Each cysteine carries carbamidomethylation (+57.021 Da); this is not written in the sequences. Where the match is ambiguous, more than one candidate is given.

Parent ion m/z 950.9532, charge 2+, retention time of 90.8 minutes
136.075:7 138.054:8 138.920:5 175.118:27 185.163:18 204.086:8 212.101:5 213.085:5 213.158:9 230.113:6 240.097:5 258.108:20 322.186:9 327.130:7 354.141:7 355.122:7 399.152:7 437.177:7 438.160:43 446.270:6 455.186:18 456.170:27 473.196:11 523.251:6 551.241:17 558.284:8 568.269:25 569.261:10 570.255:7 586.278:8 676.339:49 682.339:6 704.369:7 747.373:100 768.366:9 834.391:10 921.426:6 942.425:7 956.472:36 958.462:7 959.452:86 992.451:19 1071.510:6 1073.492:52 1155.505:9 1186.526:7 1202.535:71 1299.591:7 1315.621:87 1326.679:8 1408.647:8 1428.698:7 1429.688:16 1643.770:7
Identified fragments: 175.118 (y_1) | 212.101 (NP internal) | 213.085 (PD internal) | 230.113 (a_2) | 240.097 (b_2-H2O) | 258.108 (b_2) | 322.186 (y_2) | 327.130 (NPD internal) | 354.141 (b_3-H2O) | 355.122 (b_3-NH3) | 455.186 (b_4-H2O) | 456.170 (b_4-NH3) | 473.196 (b_4) | 558.284 (a_5) | 568.269 (b_5-H2O) | 586.278 (b_5) | 676.339 (y_5) | 682.339 (b_6-NH3) | 747.373 (y_6) | 959.452 (y_8) | 1073.492 (y_9) | 1202.535 (y_10) | 1315.621 (y_11) | 1428.698 (y_12)
Interpretation: QENTIIENPDAPQEFR
How sure: secure
PTMs: none; Elemental formula: C81H125N23O30; Intensity explained: 67%; Measured neutral mass: 1899.892 Da; Residues the ladder does not order: Q1-E2, N3-T4, P9-D10, P12-E14

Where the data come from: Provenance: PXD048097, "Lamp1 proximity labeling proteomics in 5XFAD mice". The sample originates from Mus musculus. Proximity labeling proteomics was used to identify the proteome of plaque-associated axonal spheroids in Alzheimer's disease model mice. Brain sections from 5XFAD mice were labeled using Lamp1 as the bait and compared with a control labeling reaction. Sample details: treatment: proximity labeling with Lamp1 bait. Protein digestion was performed with trypsin. Peptides were fragmented with HCD and the spectra were recorded on Q Exactive.